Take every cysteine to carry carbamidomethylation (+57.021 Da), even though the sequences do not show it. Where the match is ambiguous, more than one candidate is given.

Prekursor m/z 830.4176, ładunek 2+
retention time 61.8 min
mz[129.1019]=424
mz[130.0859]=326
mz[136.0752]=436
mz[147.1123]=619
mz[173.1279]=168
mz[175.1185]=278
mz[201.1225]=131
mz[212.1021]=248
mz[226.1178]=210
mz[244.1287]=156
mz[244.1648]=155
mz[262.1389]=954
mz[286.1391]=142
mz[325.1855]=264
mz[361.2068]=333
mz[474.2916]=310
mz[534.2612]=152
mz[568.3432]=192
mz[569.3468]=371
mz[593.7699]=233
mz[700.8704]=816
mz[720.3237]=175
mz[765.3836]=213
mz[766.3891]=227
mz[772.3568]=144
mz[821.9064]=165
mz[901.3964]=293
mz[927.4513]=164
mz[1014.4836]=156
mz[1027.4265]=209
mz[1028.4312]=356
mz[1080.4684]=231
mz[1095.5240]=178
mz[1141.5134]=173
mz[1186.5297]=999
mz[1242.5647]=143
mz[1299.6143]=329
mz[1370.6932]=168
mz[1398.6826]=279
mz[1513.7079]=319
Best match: GSDVRQEELGDLVDK
ID confidence: 0.90
Monoisotopic mass: 1658.8111 Da; Mass error: +5.7 ppm; Share of listed intensity explained: 59%; Bonds covered: 8 of 14; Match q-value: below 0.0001; Protein's organism: Sparus aurata; Neutral mass: 1658.821 Da
Marked peaks:
mz,ion
129.1019,y(1)-H2O
130.0859,y(1)-NH3
147.1123,y(1)
244.1287,y(2)-H2O
262.1389,y(2)
286.1391,int LGD
361.2068,y(3)
474.2916,y(4)
593.7699,b(11)++
700.8704,y(12)++
772.3568,b(7)
901.3964,b(8)
1014.4836,b(9)
1186.5297,b(11)
1299.6143,b(12)
1370.6932,a(13)
1398.6826,b(13)
1513.7079,b(14)

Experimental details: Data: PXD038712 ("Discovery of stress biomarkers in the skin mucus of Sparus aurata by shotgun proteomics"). The sample is from Sparus aurata. The sample: material: skin mucus; treatment: hypoxia. Enzyme: trypsin. The data come from Q Exactive.